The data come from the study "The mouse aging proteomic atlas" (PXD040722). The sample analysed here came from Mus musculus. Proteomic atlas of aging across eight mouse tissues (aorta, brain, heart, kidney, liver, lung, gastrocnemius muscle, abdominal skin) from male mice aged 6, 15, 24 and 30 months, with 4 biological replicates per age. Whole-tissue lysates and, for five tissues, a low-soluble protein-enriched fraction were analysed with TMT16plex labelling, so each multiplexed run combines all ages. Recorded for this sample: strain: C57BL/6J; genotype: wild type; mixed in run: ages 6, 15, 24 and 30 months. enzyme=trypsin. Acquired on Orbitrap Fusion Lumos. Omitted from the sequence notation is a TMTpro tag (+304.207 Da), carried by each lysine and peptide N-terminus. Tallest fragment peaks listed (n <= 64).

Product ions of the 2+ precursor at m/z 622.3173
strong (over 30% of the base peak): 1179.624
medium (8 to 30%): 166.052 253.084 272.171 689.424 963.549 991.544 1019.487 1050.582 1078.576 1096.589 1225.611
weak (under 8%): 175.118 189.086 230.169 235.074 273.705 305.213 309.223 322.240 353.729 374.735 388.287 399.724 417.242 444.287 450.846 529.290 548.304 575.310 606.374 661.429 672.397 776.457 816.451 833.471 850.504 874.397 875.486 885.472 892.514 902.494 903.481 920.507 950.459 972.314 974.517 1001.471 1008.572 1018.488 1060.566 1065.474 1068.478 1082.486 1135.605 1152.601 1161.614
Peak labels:
mz,ion
689.424,b3
1050.582,a8
963.549,a7
1078.576,b8
991.544,b7
253.084,y2
166.052,y1
892.514,a6
920.507,b6
189.086,y2-CH4SO
1060.566,b8-H2O
903.481,b6-NH3
974.517,b7-NH3
672.397,b3-NH3
305.213,intact tag
661.429,a3
816.451,b5-NH3
776.457,b4
235.074,y2-H2O
417.242,b5²⁺
833.471,b5
902.494,b6-H2O
Rank 1: RLDSGSASM[Oxidation]
Estimated confidence: almost certain, 99%
PTMs: oxidation on M9
Cleavages seen: 6 of 8
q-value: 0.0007
Protein's organism: Mus musculus
Observed mass: 1242.620 Da
Residues whose order the peaks leave open: R1-D3